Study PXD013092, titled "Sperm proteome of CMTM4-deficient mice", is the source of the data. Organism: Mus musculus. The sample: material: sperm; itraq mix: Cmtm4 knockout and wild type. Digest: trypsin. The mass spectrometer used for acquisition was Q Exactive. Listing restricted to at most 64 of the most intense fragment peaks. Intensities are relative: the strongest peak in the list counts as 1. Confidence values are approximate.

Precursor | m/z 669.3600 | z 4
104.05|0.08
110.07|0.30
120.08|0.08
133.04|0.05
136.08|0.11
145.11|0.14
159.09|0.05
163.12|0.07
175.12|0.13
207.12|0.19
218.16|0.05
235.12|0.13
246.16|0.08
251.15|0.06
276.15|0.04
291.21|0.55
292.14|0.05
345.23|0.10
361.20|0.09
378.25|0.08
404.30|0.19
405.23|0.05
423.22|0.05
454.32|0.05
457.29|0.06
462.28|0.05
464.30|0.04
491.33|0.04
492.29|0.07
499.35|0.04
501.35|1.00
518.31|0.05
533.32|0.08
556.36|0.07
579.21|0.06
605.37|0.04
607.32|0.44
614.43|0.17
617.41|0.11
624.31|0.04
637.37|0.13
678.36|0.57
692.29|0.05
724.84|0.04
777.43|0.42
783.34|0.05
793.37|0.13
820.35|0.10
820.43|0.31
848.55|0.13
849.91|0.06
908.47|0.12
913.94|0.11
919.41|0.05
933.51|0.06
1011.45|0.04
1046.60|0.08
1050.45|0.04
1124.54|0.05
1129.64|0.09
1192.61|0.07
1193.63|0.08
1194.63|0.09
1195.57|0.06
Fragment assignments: 291.21 y1 +K[+144.1021], 404.30 y2 +L, 501.35 y3 +P, 614.43 y4 +L, 848.55 y6 +PH, 246.16 b1 +[+144.1021]-T, 345.23 b2 +V, 492.29 b3 +F, 607.32 b4 +D, 678.36 b5 +A, 777.43 b6 +V, 908.47 b7 +M, 724.84 b12++, 793.37 b13++ +H, 849.91 b14++ +I, 913.94 b15++ +Q, 1192.61 b20++, 218.16 a1, 464.30 a3, 207.12 int(PH-CO), 235.12 int(PH), 251.15 int(HI), 104.05 M immonium, 110.07 H immonium, 120.08 F immonium, 133.04 C(cam) immonium, 145.11 tag ion
Peptide matches:
#1 [+144.1021]-TVFDAVMVC[+57.0215]SGHHIQPHLPLK[+144.1021] (prob. 0.99)
Molecular formula: C115[13C]6H192N32[15N]2O30S2
Calculated mass: 2673.4127 Da
Error: -0.7 ppm
Intensity explained: 67%
Protein match: Dimethylaniline monooxygenase [N-oxide-forming] 2 (Fmo2, Q8K2I3)
Taxon: Mus musculus
Measured neutral mass: 2673.411 Da
Order not shown by the fragments: V8-H12, P16-H17